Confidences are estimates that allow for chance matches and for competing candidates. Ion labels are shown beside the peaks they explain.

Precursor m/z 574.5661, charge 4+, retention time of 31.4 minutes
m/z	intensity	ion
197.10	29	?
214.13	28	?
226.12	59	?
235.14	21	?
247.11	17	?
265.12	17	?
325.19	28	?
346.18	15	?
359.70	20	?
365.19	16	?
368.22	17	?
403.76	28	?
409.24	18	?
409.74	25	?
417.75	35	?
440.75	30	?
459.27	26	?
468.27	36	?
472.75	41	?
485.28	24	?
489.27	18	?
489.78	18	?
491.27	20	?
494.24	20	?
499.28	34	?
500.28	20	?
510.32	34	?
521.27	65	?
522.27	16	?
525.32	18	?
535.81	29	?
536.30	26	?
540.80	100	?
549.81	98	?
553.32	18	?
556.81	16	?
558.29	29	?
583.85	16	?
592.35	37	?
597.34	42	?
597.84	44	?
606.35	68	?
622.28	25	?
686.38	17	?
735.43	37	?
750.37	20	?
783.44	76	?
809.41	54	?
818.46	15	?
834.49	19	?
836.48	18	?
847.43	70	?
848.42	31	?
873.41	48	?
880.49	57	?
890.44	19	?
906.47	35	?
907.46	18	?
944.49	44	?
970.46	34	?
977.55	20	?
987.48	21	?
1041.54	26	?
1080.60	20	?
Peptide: unidentified

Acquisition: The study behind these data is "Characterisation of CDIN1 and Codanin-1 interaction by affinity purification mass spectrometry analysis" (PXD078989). Sample organism: Homo sapiens. The sample: strain: HUDEP-2. Protease for the digest: trypsin. Instrument: Q Exactive (fragmentation by HCD).